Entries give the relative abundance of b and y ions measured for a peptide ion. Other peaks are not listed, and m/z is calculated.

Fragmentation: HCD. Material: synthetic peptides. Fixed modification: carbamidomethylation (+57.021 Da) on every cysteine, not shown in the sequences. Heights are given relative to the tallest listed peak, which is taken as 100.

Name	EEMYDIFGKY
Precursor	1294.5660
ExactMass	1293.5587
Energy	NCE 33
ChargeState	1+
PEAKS
* 259.092:73.00 b2
* 310.176:39.99 y2
* 367.198:52.00 y3
* 390.133:60.99 b3
* 514.266:91.99 y4
* 553.196:15.00 b4
* 627.350:35.01 y5
* 668.223:100.00 b5
* 742.377:24.00 y6
* 781.307:47.00 b6
* 905.440:17.00 y7
* 1036.481:15.00 y8
* 1113.492:8.00 b9

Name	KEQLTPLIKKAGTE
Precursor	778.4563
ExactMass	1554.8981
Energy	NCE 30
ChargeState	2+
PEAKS
* 148.060:2.00 y1
* 249.108:3.00 y2
* 258.145:9.00 b2
* 306.130:2.00 y3
* 377.167:4.00 y4
* 386.203:11.00 b3
* 478.792:5.00 y9(2+)
* 499.287:18.99 b4
* 505.262:37.99 y5
* 529.316:4.00 y10(2+)
* 590.377:16.00 b10(2+)
* 600.335:43.99 b5
* 625.895:33.01 b11(2+)
* 633.357:33.01 y6
* 649.888:17.00 y12(2+)
* 654.406:15.00 b12(2+)
* 697.388:2.00 b6
* 704.930:27.00 b13(2+)
* 714.409:23.00 y13(2+)
* 746.441:12.00 y7
* 859.525:2.00 y8
* 923.556:20.00 b8
* 956.578:100.00 y9
* 1051.651:13.00 b9
* 1057.625:32.01 y10
* 1170.709:11.00 y11
* 1179.746:6.00 b10
* 1298.768:7.00 y12
* 1427.810:6.00 y13

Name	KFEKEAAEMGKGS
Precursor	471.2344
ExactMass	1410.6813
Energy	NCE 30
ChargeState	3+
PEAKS
* 106.050:30.24 y1
* 163.071:32.57 y2
* 276.171:9.31 b2
* 291.166:27.91 y3
* 304.639:4.65 y6(2+)
* 331.679:6.98 b5(2+)
* 340.158:2.33 y7(2+)
* 348.188:88.36 y4
* 367.198:23.25 b6(2+)
* 402.716:11.63 b7(2+)
* 405.213:32.57 b3
* 467.237:11.63 b8(2+)
* 479.228:100.00 y5
* 504.245:27.91 y10(2+)
* 532.758:2.33 b9(2+)
* 533.308:13.96 b4
* 561.268:11.63 b10(2+)
* 568.766:18.61 y11(2+)
* 608.271:60.48 y6
* 625.316:6.98 b11(2+)
* 642.300:100.00 y12(2+)
* 662.351:6.98 b5
* 679.308:41.88 y7
* 733.388:16.28 b6
* 750.345:25.58 y8
* 804.425:6.98 b7
* 879.388:16.28 y9
* 933.468:11.63 b8
* 1007.483:6.98 y10
* 1121.530:4.65 b10